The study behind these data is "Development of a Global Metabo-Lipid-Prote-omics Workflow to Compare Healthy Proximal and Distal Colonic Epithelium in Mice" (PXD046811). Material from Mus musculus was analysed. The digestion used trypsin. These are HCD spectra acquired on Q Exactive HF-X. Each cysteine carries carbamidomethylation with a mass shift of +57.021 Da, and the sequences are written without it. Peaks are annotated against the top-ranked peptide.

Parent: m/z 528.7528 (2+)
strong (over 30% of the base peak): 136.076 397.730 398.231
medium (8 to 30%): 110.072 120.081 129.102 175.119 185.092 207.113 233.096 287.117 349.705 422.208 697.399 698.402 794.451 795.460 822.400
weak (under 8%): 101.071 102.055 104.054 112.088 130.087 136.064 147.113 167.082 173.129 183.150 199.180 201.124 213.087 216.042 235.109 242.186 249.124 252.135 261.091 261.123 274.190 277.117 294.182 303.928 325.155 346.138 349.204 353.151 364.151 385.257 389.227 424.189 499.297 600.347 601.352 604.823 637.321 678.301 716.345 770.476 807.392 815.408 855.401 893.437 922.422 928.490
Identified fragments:
* 147.11 = y1 +K
* 294.18 = y2 +F
* 637.32 = y5 +EDV
* 822.40 = y7 +GQ
* 893.44 = y8 +A
* 235.11 = b2 +YA
* 129.10 = y1-18
* 130.09 = y1-17
* 207.11 = a2
* 101.07 = imm(Q)
* 102.06 = imm(E)
* 120.08 = imm(F)
* 136.08 = imm(Y)
First choice: YAGQEDVFK (99%)
Modified residues: none | Chemical formula: C48H69N11O16 | Monoisotopic mass: 1055.4924 Da | Matched intensity: 26% | Bonds covered: 5 of 8 | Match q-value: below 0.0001 | From protein: Kinesin family member 13B (Kif13b, A0A286YCV9) | Residues: 73-81 | Observed mass: 1055.491 Da | Order taken from the database: G3-Q4, E5-V7
Likely co-fragmented peptide: EMPPTNPIR [z=2] - y1 175.12, b2 261.09, y3 385.26, y4 499.30, y5 600.35, y6 697.40, y7 794.45